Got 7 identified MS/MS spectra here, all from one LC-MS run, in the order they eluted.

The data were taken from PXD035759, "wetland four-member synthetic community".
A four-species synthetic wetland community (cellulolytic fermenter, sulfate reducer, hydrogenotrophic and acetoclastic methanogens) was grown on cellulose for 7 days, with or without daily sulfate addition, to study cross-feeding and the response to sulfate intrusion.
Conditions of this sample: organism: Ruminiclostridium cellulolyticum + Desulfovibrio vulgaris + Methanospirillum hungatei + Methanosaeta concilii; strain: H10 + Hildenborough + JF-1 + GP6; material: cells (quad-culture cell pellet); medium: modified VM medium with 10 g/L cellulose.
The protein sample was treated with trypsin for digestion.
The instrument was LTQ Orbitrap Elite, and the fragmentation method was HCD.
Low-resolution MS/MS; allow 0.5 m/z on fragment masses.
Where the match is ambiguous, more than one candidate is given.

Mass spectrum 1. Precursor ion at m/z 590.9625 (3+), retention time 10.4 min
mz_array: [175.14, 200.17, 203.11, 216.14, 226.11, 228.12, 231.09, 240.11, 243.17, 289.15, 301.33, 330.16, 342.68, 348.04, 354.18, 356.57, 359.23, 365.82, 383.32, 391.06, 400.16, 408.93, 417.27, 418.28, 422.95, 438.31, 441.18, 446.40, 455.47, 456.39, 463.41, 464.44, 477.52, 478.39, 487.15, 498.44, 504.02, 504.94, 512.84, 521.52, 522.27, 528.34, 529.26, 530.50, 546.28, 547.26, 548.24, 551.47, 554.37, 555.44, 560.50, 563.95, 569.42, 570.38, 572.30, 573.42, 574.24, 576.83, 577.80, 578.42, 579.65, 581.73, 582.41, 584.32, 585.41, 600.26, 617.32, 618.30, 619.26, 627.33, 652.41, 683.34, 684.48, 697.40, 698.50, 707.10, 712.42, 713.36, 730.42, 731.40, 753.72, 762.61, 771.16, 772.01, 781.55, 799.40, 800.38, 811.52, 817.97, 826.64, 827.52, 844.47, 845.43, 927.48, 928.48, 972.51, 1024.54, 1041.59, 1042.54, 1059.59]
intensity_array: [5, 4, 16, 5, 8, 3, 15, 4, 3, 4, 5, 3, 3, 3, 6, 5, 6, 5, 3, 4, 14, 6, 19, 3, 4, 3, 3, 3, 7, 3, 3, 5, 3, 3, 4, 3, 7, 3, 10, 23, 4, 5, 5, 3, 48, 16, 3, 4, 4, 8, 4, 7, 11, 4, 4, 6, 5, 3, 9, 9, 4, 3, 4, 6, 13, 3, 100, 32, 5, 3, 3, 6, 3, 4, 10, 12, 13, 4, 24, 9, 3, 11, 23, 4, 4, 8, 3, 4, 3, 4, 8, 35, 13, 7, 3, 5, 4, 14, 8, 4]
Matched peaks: y1 (175.14) | y2 (289.15) | y3 (417.27) | y4 (546.28) | y5 (617.32) | y6 (730.42) | y7 (844.47) | y8 (972.51) | y9 (1059.59) | y12++ (707.10) | y13++ (771.16) | b2 (231.09) | b3 (359.23) | b5 (584.32) | b6 (712.42) | b7 (799.40) | b8 (927.48) | b10++ (577.80) | y4-H2O (528.34) | b4-H2O (438.31) | a2 (203.11) | b7++ or y3-NH3 (400.16) | b9++ or y9-H2O++ (521.52) | b9 or y9-H2O (1041.59) | y3 isotope (418.28) | y4 isotope (547.26) | y5 isotope (618.30) | y6 isotope (731.40) | b7 isotope (800.38) | y7 isotope (845.43) | b8 isotope (928.48)
First choice: TEKPQQSQNLAEQNR
Confidence: near certain
Competing matches: nothing close
Modifications: none | Monoisotopic mass: 1769.8656 Da | Error: +0.0 ppm | Bonds covered: 12 of 14

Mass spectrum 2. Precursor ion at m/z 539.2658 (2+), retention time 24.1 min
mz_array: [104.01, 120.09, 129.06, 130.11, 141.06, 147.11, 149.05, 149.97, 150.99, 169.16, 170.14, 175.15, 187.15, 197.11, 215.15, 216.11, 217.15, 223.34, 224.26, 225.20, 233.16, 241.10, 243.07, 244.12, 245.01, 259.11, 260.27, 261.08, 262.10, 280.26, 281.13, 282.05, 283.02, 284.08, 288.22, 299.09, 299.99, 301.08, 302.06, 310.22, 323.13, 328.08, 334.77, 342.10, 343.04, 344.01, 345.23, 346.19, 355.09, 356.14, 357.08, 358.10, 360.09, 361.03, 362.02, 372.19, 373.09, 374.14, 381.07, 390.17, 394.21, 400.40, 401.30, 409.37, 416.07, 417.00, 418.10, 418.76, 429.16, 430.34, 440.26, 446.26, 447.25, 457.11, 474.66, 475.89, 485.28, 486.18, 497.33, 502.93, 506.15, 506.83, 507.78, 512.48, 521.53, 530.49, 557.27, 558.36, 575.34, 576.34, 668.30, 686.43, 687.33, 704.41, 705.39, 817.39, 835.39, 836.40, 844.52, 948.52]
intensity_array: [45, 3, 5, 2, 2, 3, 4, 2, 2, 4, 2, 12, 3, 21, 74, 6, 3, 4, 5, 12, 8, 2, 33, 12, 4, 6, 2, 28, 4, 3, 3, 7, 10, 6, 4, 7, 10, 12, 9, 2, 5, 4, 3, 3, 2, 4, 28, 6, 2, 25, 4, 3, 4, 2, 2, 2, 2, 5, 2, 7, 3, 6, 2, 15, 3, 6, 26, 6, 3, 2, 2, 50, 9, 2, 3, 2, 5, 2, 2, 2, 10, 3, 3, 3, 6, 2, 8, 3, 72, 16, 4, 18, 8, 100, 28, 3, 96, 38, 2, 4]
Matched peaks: y1 (175.15) | y2 (288.22) | y3 (345.23) | y4 (446.26) | y5 (575.34) | y6 (704.41) | y7 (835.39) | y7++ (418.10) | y8 (948.52) | b2 (243.07) | b3 (374.14) | y5-H2O (557.27) | y6-H2O (686.43) | y7-H2O (817.39) | y7-H2O++ (409.37) | b2-H2O (225.20) | b3-H2O (356.14) | b4-H2O (485.28) | a2 (215.15) | imm. M (104.01) | b3-H2O isotope (357.08) | y4 isotope (447.25) | b4-H2O isotope (486.18) | y5 isotope (576.34) | y6 isotope (705.39) | y7 isotope (836.40)
First choice: ELMEETGLR
Confidence: near certain
Competing matches: nothing close
Modifications: none | Monoisotopic mass: 1076.5172 Da | Error: -0.2 ppm | Bonds covered: 8 of 8

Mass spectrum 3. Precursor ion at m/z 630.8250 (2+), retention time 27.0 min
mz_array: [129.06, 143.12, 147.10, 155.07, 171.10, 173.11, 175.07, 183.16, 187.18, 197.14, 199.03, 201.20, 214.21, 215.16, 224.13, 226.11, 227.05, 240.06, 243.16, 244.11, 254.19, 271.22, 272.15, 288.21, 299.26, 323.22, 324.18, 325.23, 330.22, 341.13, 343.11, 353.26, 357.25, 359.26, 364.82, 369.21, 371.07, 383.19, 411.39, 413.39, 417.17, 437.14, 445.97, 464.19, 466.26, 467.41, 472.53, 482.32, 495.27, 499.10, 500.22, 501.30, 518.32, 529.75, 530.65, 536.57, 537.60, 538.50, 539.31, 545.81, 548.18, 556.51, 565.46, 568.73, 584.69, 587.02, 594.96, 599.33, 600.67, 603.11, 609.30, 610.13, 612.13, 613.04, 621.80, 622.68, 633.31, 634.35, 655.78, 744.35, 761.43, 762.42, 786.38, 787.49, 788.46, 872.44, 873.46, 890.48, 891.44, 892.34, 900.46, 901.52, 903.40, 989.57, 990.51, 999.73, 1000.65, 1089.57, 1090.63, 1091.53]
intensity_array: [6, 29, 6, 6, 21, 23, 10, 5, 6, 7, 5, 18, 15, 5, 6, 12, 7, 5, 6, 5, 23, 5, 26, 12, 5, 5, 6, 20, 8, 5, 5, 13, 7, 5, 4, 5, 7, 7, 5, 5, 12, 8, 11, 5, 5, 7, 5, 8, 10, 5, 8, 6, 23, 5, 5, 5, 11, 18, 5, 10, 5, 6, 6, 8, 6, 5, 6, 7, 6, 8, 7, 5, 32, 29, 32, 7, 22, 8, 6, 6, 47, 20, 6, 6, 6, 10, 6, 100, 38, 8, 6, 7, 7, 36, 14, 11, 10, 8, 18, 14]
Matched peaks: y1 (175.07) | y2 (288.21) | y3 (417.17) | y4 (518.32) | y5 (633.31) | y6 (761.43) | y7 (890.48) | y7++ (445.97) | y8 (989.57) | y8++ (495.27) | y9 (1090.63) | y9++ (545.81) | b2 (171.10) | b3 (272.15) | y2-NH3 (271.22) | y6-NH3 (744.35) | y7-H2O (872.44) | b3-H2O (254.19) | b4-H2O (353.26) | b5-H2O (482.32) | a2 (143.12) | precursor-H2O++ (621.80) | y5 isotope (634.35) | y6 isotope (762.42) | y7 isotope (891.44) | y8 isotope (990.51) | y9 isotope (1091.53)
First choice: GLTVEQDTELR
Confidence: near certain
Competing matches: nothing close
Modifications: none | Monoisotopic mass: 1259.6357 Da | Error: -0.2 ppm | Bonds covered: 9 of 10

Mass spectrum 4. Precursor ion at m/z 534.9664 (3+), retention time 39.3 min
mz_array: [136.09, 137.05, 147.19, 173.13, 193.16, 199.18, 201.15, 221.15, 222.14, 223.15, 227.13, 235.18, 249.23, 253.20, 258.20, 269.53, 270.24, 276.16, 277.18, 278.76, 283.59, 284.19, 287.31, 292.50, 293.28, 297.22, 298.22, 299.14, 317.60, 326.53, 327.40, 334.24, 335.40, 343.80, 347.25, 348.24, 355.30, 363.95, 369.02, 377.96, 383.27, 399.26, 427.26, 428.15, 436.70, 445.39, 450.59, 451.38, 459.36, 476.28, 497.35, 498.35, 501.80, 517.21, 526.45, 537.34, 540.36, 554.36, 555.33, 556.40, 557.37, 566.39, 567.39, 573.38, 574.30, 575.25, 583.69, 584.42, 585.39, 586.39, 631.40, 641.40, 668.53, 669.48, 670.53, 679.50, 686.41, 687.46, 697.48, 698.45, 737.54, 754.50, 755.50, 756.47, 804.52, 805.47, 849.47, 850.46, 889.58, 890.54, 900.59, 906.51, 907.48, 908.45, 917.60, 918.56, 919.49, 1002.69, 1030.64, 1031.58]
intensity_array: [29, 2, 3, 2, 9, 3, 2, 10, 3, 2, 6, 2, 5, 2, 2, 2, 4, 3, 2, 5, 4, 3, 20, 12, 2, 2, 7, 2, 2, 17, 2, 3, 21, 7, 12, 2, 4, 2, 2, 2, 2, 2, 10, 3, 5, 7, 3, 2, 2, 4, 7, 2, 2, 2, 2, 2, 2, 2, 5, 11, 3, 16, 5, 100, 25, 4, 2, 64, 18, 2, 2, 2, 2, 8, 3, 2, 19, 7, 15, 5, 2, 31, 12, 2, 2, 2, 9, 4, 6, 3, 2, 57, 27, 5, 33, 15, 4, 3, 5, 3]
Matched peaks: y1 (147.19) | y2 (276.16) | y3 (347.25) | y4 (476.28) | y5 (573.38) | y5++ (287.31) | y6 (686.41) | y7 (849.47) | y8 (906.51) | b2 (270.24) | b3 (383.27) | b4 (497.35) | b4++ (249.23) | b5 (584.42) | b6 (697.48) | b7 (754.50) | b8 (917.60) | b9 (1030.64) | b2-NH3 (253.20) | b5-H2O (566.39) | b6-H2O (679.50) | a3 (355.30) | a5 or y5-NH3 (556.40) | a6 or y6-NH3 (669.48) | imm. Y (136.09) | b4 isotope (498.35) | y5 isotope (574.30) | b5 isotope (585.39) | y6 isotope (687.46) | b6 isotope (698.45) | b7 isotope (755.50) | y7 isotope (850.46) | y8 isotope (907.48) | b8 isotope (918.56) | b9 isotope (1031.58)
First choice: IRLNSIGYLPEAEK
Confidence: near certain
Competing matches: nothing close
Modifications: none | Monoisotopic mass: 1601.8777 Da | Error: -0.2 ppm | Bonds covered: 12 of 13

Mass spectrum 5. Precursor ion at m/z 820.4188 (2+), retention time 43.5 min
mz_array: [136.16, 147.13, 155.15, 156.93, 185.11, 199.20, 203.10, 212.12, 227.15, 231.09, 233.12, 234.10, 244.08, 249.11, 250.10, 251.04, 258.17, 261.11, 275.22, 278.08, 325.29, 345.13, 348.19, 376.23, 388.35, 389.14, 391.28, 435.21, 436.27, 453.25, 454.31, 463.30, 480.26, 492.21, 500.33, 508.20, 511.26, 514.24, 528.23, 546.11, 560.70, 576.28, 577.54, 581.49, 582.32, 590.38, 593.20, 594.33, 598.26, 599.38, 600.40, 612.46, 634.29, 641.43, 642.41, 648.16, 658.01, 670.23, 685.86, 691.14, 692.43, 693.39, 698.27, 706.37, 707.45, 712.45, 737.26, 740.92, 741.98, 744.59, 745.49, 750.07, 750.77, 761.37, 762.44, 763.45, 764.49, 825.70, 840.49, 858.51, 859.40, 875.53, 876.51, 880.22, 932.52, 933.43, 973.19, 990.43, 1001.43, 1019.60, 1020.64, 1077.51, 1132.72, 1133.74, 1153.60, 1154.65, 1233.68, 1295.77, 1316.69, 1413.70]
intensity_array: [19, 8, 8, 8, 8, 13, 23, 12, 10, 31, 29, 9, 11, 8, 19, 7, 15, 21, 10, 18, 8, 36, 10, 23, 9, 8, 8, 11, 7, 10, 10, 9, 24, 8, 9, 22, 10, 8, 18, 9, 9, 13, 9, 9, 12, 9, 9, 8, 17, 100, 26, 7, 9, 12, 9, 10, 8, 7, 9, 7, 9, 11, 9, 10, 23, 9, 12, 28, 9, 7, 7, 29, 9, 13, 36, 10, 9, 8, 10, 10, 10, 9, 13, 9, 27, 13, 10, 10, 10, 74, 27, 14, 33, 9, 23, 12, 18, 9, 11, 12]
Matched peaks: y1 (147.13) | y2 (275.22) | y3 (388.35) | y5 (599.38) | y6 (762.44) | y7 (875.53) | y8 (932.52) | y9 (1019.60) | y10 (1132.72) | y11 (1295.77) | b2 (231.09) | b3 (345.13) | b4 (508.20) | y2-NH3 (258.17) | y5-NH3 (582.32) | y7-NH3 (858.51) | a2 (203.10) | a4 (480.26) | imm. Y (136.16) | y5 isotope (600.40) | y6 isotope (763.45) | y8 isotope (933.43) | y9 isotope (1020.64) | y10 isotope (1133.74)
First choice: TENYLSGLYPNLQK
Confidence: near certain
Competing matches: nothing close
Modifications: none | Monoisotopic mass: 1638.8253 Da | Error: -1.4 ppm | Bonds covered: 11 of 13

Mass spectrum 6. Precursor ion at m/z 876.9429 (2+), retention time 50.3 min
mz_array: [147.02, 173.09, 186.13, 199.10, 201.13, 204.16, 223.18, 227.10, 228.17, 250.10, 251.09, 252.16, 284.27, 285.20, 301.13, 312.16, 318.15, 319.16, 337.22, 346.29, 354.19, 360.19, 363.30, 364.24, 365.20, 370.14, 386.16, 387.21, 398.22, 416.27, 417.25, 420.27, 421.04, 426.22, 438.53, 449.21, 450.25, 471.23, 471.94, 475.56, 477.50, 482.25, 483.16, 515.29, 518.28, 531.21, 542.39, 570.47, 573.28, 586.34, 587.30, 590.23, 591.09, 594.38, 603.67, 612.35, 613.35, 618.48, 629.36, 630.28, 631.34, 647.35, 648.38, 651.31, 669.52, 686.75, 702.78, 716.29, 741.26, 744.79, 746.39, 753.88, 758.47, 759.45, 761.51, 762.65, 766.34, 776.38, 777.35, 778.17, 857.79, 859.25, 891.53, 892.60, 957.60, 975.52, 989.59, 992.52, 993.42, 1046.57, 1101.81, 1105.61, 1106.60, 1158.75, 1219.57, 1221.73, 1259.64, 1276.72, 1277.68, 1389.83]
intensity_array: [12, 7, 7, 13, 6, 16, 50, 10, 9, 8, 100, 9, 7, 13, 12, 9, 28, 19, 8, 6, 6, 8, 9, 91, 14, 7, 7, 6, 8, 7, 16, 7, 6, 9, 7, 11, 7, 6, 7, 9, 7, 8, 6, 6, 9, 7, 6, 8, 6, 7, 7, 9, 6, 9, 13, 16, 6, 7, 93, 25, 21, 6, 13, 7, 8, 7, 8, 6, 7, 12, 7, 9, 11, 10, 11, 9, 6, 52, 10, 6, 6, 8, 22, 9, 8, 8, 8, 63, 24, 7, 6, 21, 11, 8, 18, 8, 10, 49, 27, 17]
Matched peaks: y1 (147.02) | y2 (204.16) | y3 (318.15) | y4 (417.25) | y6 (629.36) | y7 (776.38) | y8 (891.53) | y9 (992.52) | y10 (1105.61) | y11 (1219.57) | y12 (1276.72) | y13 (1389.83) | b2 (251.09) | b3 (364.24) | b6 (648.38) | b7 (761.51) | b11 (1221.73) | y2-H2O (186.13) | y3-NH3 (301.13) | y5-NH3 (515.29) | y6-NH3 (612.35) | y7-H2O (758.47) | y9-NH3 (975.52) | y12-NH3 (1259.64) | b3-H2O (346.29) | a2 (223.18) | b3 isotope (365.20) | y6-NH3 isotope (613.35) | y7 isotope (777.35) | y8 isotope (892.60) | y9 isotope (993.42) | y12 isotope (1277.68)
First choice: SYLLGNITDFPDVNGK
Confidence: near certain
Competing matches: nothing close
Modifications: none | Monoisotopic mass: 1751.8730 Da | Error: -1.0 ppm | Bonds covered: 14 of 15

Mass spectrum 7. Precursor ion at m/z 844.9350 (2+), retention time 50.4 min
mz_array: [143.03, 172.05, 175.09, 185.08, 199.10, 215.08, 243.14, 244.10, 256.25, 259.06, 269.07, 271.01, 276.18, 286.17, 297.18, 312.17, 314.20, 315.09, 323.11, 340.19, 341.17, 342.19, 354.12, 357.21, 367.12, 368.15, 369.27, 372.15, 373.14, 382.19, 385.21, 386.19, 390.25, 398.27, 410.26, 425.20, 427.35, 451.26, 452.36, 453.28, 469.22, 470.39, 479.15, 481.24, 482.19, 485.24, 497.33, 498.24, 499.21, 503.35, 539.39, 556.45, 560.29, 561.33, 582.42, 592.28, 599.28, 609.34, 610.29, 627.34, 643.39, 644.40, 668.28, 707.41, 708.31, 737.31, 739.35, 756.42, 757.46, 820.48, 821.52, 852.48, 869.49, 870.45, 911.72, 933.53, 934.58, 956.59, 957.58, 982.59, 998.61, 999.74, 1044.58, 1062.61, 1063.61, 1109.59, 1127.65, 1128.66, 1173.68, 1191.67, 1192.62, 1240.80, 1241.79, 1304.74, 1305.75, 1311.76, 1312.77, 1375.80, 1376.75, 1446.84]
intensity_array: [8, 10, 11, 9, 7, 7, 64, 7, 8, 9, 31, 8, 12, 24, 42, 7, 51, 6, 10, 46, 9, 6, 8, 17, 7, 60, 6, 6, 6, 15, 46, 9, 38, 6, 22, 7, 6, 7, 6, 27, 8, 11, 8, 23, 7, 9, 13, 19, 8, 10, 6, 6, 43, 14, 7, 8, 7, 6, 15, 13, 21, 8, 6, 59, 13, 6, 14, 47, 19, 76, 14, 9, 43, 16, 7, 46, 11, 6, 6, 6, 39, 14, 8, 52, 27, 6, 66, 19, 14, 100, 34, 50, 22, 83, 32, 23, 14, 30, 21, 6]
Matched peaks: y1 (175.09) | y2 (276.18) | y3 (390.25) | y4 (503.35) | y5 (560.29) | y6 (707.41) | y7 (820.48) | y8 (933.53) | y9 (1062.61) | y10 (1191.67) | y11 (1304.74) | y12 (1375.80) | y13 (1446.84) | b3 (243.14) | b4 (314.20) | b5 (385.21) | b6 (498.24) | b7 (627.34) | b8 (756.42) | b9 (869.49) | b10 (982.59) | y4-H2O (485.24) | y9-H2O (1044.58) | y10-H2O (1173.68) | b4-NH3 (297.18) | b5-H2O (367.12) | b5-NH3 (368.15) | b6-NH3 (481.24) | b7-H2O (609.34) | b7-NH3 (610.29) | b8-NH3 (739.35) | b9-NH3 (852.48) | a3 (215.08) | a4 (286.17) | a5 (357.21) | a6 (470.39) | a7 (599.28) | b5-NH3 isotope (369.27) | b5 isotope (386.19) | b6-NH3 isotope (482.19) | b6 isotope (499.21) | y5 isotope (561.33) | y6 isotope (708.31) | b8 isotope (757.46) | y7 isotope (821.52) | b9 isotope (870.45) | y8 isotope (934.58) | y9 isotope (1063.61) | y10 isotope (1192.62) | y11 isotope (1305.75) | y12 isotope (1376.75)
First choice: AGNAALEEIIM(+15.99)GINTR
Confidence: near certain
Competing matches: nothing close
Modifications: oxidation on M11 | Monoisotopic mass: 1687.8563 Da | Error: -0.5 ppm | Bonds covered: 13 of 15